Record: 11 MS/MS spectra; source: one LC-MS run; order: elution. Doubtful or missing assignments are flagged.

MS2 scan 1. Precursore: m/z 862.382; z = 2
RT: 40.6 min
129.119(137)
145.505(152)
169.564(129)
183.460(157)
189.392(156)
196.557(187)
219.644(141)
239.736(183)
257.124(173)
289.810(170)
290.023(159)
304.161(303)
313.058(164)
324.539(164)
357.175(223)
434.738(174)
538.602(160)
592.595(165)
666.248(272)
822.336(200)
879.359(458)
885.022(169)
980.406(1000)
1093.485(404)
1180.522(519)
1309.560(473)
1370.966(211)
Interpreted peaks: internal-AAN 257.124, y2 304.161, y5 666.248, y7 822.336, y8 879.359, y9 980.406, y10 1093.485, y11 1180.522, y12 1309.560
Candidate peptides:
1. SAANAESITGGVSC[Carbamidomethyl]DER (confidence 99%)
Mods: carbamidomethylation on C14
Formula: C66H110N22O30S
Backbone bonds with an ion: 8 of 16
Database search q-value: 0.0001

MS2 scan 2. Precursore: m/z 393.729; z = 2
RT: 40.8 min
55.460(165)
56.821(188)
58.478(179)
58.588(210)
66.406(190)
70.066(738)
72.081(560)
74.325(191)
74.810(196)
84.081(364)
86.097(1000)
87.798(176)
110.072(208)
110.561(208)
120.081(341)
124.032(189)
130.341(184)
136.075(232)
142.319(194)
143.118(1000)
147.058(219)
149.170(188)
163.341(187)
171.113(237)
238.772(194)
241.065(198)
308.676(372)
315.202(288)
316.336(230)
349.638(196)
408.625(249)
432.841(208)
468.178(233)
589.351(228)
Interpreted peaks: immonium P 70.066, immonium V 72.081, immonium K-NH3 84.081, immonium F 120.081, a2 143.118, b2 171.113, y6++ 308.676, y3 315.202
Candidate peptides:
1. AVPGFPAK (confidence 70%)
2. something else (confidence 30%)

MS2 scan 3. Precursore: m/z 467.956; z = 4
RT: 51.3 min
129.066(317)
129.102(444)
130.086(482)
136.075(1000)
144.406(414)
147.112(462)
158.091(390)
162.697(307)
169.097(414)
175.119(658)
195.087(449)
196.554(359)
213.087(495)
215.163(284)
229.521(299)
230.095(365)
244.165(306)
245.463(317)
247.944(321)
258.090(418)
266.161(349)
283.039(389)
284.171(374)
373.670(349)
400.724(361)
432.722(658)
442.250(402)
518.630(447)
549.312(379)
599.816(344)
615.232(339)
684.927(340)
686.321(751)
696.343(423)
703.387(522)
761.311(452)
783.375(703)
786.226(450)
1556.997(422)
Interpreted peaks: b2 129.066, y1-H2O 129.102, y1-NH3 130.086, immonium Y 136.075, y1 147.112, a3 158.091, y2-H2O 266.161, y2 284.171, y5 686.321, y6 783.375
Candidate peptides:
1. GAGHPC[Carbamidomethyl]YLDDPDTWHK (confidence 90%)
Mods: carbamidomethylation on C6
Formula: C82H113N23O26S
Backbone bonds with an ion: 5 of 15
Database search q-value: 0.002

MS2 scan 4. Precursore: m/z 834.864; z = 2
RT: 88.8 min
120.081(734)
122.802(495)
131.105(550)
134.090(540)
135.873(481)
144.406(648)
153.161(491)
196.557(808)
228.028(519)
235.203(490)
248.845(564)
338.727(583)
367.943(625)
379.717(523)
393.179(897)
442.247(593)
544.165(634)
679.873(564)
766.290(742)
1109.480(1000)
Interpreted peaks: immonium F 120.081, y3 393.179, y6 766.290, y9 1109.480
Candidate peptides:
1. FPNSNPFVEEDMDK (confidence 60%)
2. something else (confidence 40%)

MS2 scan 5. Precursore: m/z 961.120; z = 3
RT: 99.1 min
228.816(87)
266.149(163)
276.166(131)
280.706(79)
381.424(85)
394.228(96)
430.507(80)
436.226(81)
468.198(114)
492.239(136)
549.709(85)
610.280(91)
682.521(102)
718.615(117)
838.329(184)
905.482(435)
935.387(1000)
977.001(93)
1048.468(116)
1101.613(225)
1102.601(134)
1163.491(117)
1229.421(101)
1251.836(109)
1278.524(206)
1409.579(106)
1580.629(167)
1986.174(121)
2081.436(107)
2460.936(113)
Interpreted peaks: y2 276.166, b4 436.226, y8++ 468.198, y4 492.239, y7 838.329, b9 905.482, y8 935.387, y9 1048.468, b11 1101.613, y10 1163.491, y11 1278.524, y12 1409.579, y14 1580.629
Candidate peptides:
1. LGQHIVGEAPVSLGNMDDLPC[Carbamidomethyl]GESETR (confidence 90%)
Mods: carbamidomethylation on C21
Formula: C119H193N35O44S2
Backbone bonds with an ion: 12 of 26
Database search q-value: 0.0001

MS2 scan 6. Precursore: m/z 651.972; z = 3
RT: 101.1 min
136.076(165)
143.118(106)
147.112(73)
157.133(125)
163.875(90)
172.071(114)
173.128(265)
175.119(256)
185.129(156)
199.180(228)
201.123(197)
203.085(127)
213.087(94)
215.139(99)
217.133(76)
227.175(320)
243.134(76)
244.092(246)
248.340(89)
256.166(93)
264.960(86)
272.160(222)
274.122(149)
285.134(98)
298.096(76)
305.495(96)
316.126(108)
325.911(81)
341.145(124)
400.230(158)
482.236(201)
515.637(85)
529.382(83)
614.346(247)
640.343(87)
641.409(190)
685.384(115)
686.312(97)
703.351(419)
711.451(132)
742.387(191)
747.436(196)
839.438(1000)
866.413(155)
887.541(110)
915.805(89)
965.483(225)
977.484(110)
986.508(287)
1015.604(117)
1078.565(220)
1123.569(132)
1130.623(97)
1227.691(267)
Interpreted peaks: immonium Y 136.076, y1 175.119, b4 316.126, y4 482.236, y6 742.387, y7 839.438, y8 986.508, y9 1123.569
Candidate peptides:
1. GGNSNGALC[Carbamidomethyl]HFPFLYSGR (confidence 90%)
Mods: carbamidomethylation on C9
Formula: C86H124N26O25S
Backbone bonds with an ion: 7 of 17
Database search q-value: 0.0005

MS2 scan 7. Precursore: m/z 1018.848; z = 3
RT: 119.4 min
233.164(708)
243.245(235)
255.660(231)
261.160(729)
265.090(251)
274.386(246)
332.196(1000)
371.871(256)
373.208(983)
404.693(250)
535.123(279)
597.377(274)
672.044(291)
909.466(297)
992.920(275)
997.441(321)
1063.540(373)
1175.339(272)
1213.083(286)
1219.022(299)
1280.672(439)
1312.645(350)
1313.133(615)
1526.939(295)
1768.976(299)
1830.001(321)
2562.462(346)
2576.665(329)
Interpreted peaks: a2 233.164, b2 261.160, b3 332.196, y3 373.208, y17++ 909.466, b23++ 1213.083, y12 1280.672, y25++ 1312.645
Candidate peptides:
1. IFAVAESLGGYESLAEHPAIMTHASVPEK (confidence 90%)
Mods: none
Formula: C137H212N34O43S
Backbone bonds with an ion: 7 of 28
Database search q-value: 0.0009

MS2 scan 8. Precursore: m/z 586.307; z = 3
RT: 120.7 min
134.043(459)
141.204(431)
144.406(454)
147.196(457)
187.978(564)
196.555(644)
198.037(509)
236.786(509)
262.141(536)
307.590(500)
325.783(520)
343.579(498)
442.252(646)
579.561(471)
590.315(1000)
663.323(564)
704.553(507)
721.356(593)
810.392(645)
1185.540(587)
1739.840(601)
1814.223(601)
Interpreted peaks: y2 262.141, y6 590.315, b7 663.323, y7 721.356, b8 810.392
Candidate peptides:
1. GHQTPAAFLIMASGLDK (confidence 90%)
Mods: none
Formula: C78H125N21O23S
Backbone bonds with an ion: 5 of 16
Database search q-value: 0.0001

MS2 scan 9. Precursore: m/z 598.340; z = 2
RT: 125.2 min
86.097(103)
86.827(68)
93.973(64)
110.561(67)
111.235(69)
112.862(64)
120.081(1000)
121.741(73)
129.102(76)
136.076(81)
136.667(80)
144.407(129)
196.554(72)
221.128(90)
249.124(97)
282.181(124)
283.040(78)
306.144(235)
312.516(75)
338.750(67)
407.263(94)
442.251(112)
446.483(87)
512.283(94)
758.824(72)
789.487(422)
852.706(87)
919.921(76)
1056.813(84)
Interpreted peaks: immonium L/I 86.097, immonium F 120.081, y1-H2O 129.102, internal-FT-CO 221.128, internal-FT 249.124, internal-PLA 282.181, b3 306.144, y3 407.263, y7 789.487
Candidate peptides:
1. TGFTPLATFLK (confidence 90%)
Mods: none
Formula: C58H90N12O15
Backbone bonds with an ion: 3 of 10
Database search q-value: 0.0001

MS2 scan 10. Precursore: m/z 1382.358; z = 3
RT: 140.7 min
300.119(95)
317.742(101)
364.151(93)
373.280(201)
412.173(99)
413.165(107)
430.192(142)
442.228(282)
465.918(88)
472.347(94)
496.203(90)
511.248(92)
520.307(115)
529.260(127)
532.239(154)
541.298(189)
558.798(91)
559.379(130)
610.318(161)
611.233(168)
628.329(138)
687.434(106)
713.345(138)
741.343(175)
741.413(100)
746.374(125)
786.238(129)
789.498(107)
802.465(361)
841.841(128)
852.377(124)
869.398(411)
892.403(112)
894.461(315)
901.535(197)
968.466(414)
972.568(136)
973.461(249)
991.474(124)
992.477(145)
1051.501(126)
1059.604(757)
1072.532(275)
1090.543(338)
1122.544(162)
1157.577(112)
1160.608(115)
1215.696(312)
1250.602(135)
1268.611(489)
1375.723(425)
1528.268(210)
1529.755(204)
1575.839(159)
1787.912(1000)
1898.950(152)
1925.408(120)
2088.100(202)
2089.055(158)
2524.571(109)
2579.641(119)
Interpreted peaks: internal-PDS 300.119, internal-EFS 364.151, y3 373.280, internal-PGEE 413.165, internal-VDQS 430.192, internal-PSSAV 442.228, y4 472.347, y5 559.379, y6 687.434, b7 746.374, y7 802.465, y17++ 894.461, y8 901.535, y9 972.568, b10-H2O 973.461, b10 991.474, b10 isotope 992.477, y10 1059.604, b11-H2O 1072.532, b11 1090.543, y12 1215.696, y13 1375.723, y29++ 1528.268, y15 1575.839, y17 1787.912, y18-NH3 1898.950
Candidate peptides:
1. VSVEFSPSSAVPGEETNLQVTAQPDSLC[Carbamidomethyl]GVSAVDQSVLIK (confidence 90%)
Mods: carbamidomethylation on C28
Formula: C178H290N46O65S
Backbone bonds with an ion: 15 of 39
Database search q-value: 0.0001

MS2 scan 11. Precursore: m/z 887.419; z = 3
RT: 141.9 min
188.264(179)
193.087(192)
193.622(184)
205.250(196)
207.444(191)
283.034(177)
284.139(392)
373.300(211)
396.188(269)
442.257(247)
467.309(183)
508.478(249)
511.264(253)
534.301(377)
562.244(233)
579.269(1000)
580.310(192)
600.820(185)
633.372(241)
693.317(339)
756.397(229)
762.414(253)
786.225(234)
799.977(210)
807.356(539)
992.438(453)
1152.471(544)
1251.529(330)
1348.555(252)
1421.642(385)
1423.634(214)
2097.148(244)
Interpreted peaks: internal-PW 284.139, internal-PWVQ 511.264, y4-NH3 562.244, y4 579.269, y5 693.317, y6 807.356, y8 992.438, y9 1152.471, y10 1251.529, y12 1421.642
Candidate peptides:
1. AMPSAGTLPWVQGIVC[Carbamidomethyl]NANNPC[Carbamidomethyl]FR (confidence 90%)
Mods: carbamidomethylation on C16 and carbamidomethylation on C22
Formula: C115H178N34O33S3
Backbone bonds with an ion: 7 of 23
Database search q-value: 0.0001

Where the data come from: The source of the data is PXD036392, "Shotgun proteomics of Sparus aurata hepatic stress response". The sample was sourced from Sparus aurata. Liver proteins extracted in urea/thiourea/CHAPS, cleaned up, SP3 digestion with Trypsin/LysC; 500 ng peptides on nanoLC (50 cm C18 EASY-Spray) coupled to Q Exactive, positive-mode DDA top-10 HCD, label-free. Cleavage enzyme: trypsin. The experiment used Q Exactive as its mass spectrometer.